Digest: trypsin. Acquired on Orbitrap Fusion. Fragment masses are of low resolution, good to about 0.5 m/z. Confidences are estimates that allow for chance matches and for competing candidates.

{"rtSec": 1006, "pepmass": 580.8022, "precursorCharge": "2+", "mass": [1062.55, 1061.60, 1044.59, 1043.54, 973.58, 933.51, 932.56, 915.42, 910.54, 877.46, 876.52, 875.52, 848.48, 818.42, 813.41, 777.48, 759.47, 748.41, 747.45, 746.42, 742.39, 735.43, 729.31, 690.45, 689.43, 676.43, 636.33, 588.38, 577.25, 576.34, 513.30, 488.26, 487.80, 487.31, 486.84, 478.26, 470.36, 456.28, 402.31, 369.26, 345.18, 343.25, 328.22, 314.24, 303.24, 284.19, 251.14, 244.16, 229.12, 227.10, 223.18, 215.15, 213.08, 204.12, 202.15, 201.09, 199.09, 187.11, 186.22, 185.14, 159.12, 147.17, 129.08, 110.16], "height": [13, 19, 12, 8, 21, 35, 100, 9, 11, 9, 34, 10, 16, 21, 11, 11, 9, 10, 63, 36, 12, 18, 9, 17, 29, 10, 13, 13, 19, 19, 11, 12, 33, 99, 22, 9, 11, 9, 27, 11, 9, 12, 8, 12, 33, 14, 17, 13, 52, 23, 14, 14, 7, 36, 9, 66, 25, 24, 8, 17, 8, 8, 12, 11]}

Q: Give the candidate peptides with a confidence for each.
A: VENETWVVGK
Match confidence: firm, 99%

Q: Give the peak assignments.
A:
y1-18	129.08
y1	147.17
imm. W	159.12
y2-17	187.11
a2	201.09
y2	204.12
b2	229.12
y3	303.24
b3	343.25
y4	402.31
y5	588.38
y6	689.43
b6-17	742.39
b6	759.47
y7	818.42
y8	932.56
y8 isotope	933.51
y9-18	1043.54
y9	1061.60
y9 isotope	1062.55

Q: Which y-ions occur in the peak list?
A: y1, y2, y3, y4, y5, y6, y7, y8 and y9.